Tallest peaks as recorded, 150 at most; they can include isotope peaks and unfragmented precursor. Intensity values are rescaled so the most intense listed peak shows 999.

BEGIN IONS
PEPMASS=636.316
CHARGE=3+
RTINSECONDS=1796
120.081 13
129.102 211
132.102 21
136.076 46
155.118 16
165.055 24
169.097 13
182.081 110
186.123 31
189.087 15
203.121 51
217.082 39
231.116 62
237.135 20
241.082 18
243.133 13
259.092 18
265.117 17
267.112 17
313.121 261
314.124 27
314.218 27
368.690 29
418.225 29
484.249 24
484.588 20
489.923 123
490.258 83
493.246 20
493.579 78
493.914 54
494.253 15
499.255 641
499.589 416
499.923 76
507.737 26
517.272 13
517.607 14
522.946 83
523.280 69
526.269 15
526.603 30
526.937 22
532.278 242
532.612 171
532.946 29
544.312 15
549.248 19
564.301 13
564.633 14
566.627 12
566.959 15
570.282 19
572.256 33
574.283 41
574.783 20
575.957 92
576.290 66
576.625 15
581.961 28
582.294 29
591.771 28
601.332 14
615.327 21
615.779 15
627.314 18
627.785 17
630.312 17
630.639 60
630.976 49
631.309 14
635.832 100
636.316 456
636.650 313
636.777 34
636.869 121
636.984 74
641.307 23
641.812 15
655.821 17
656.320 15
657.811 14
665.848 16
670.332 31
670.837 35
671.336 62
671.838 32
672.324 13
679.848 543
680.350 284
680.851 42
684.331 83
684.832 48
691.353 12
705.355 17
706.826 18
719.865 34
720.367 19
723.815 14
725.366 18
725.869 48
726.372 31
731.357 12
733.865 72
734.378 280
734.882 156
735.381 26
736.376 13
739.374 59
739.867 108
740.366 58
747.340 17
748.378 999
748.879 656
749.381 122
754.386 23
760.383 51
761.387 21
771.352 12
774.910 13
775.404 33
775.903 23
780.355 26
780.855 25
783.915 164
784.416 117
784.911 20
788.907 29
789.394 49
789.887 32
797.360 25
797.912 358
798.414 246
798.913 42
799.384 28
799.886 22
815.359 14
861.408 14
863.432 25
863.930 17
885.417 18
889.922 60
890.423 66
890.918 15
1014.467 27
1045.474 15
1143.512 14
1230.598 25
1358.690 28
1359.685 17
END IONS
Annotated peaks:
imm Y 136.076
b2-NH3 169.097
y1 182.081
b2 186.123
int ES-CO 189.087
int VM-CO 203.121
int ES 217.082
int VM 231.116
int HV 237.135
int EI 243.133
y2 313.121
y2 isotope 314.124
b3 314.218
b5 544.312
y4 549.248
y9 2+ 574.283
y9 2+ isotope 574.783
b11 2+ 615.327
prec-H2O 3+ 630.312
prec-NH3 3+ 630.639
prec-NH3 3+ isotope 630.976
prec-NH3 3+ 2nd isotope 631.309
prec 3+ 636.316
prec 3+ isotope 636.650
prec 3+ 2nd isotope 636.984
b12-H2O 2+ 670.837
b12-NH3 2+ 671.336
b12-NH3 2+ isotope 671.838
b12 2+ 679.848
b12 2+ isotope 680.350
b12 2+ 2nd isotope 680.851
b13-H2O 2+ 739.374
b13-NH3 2+ 739.867
b13-NH3 2+ isotope 740.366
b13 2+ 748.378
b13 2+ isotope 748.879
b13 2+ 2nd isotope 749.381
b7 760.383
b7 isotope 761.387
b14-H2O 2+ 788.907
b14-NH3 2+ 789.394
y13 2+ 797.360
b14 2+ 797.912
b14 2+ isotope 798.414
b14 2+ 2nd isotope 798.913
y14 2+ 861.408
b15 2+ 863.432
b15 2+ isotope 863.930
y15 2+ 889.922
y15 2+ isotope 890.423
y15 2+ 2nd isotope 890.918
b12 1358.690
b12 isotope 1359.685
Best hit: KGKTESEAREIEHVMY (prob. 99%)
PTMs: none; Chemical formula: C81H131N23O28S; Explained intensity: 54%; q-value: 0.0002; Taxon: Homo sapiens

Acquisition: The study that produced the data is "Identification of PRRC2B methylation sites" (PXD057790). Organism(s): Homo sapiens. Anti-HA immunoprecipitation from HEK 293T cells; S-trap digestion with chymotrypsin, reduction and alkylation, Oasis HLB cleanup; nanoAcquity nanoLC on Q Exactive Plus, DDA Top10; Proteome Discoverer search for arginine methylation. Experimental condition: strain: HEK 293T; extract: chymotrypsin digest. The protein sample was treated with chymotrypsin for digestion. Which fragmentation method? HCD.